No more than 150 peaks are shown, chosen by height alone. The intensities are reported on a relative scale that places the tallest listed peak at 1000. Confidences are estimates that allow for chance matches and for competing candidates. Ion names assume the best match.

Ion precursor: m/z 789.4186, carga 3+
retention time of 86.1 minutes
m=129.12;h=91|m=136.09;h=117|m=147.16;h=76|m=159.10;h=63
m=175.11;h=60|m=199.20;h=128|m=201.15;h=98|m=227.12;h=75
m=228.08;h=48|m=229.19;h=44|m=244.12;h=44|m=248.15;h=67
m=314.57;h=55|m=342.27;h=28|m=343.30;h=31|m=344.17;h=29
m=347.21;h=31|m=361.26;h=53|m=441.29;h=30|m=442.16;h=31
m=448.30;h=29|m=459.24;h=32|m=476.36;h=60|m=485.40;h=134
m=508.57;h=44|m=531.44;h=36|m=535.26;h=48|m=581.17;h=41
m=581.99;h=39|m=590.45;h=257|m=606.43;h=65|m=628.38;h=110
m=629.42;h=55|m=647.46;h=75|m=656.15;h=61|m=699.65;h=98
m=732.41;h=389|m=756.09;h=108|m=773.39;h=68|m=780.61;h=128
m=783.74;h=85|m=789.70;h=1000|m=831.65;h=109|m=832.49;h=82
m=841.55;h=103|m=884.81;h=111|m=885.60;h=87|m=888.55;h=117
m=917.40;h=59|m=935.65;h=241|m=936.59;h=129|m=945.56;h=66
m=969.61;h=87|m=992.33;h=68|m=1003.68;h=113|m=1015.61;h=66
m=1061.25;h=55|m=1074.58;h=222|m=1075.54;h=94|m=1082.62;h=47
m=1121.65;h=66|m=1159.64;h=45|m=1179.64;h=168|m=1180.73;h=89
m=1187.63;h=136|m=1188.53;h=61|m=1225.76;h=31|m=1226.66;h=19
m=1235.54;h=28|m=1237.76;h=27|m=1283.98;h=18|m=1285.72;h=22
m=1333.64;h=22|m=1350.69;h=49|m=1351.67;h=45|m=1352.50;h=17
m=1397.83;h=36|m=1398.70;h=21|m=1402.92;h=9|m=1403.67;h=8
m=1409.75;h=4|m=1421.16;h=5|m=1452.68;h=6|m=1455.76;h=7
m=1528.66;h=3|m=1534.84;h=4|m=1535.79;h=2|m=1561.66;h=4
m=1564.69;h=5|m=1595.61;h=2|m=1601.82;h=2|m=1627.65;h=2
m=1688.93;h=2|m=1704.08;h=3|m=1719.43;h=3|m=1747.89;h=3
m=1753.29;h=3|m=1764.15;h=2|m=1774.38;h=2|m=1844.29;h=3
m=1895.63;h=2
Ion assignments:
| m/z | ion |
|---|---|
| 129.12 | y1-H2O+ |
| 147.16 | y1+ |
| 248.15 | y2+ |
| 343.30 | y3-H2O+ |
| 361.26 | y3+ |
| 442.16 | b4+ |
| 459.24 | y4-NH3+ |
| 476.36 | y4+ |
| 485.40 | y8++ |
| 590.45 | y10++ |
| 699.65 | b13++ |
| 732.41 | y19+++ |
| 783.74 | p-H2O+++ |
| 831.65 | b7+ |
| 888.55 | b8+ or b16++ |
| 945.56 | b9+ |
| 969.61 | y8+ |
| 1003.68 | b18++ |
| 1074.58 | b10+ |
| 1075.54 | b10+ iso1 |
| 1082.62 | y9+ |
| 1179.64 | y10+ |
| 1180.73 | y10+ iso1 |
| 1187.63 | b11+ |
| 1188.53 | b11+ iso1 |
| 1397.83 | b13+ |
| 1398.70 | b13+ iso1 |
| 1534.84 | b14+ |
Suggested sequence: GDLREFLGGEIPLHQLDDLTK
Certainty: 99%
Elemental formula: C105H168N28O34
Monoisotopic mass: 2365.2278 Da
Precursor error: +2.6 ppm
Explained intensity: 40%
Backbone bonds with an ion: 13 of 20
From protein: Unconventional myosin-XIX (Myo19, Q5SV80)
Taxon: Mus musculus
Observed mass: 2365.234 Da

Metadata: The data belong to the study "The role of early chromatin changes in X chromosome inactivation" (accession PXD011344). Taxonomy: Mus musculus. Sample details: strain: TX1072 female embryonic stem cell line or derived clone; material: embryonic stem cell nuclear extract; extract: anti-FLAG immunoprecipitation, on-bead digest. Proteins were subjected to digestion with trypsin. The instrument in this experiment was Orbitrap Fusion; ions were fragmented by HCD. Fragments were measured at unit resolution, so match them within 0.5 m/z.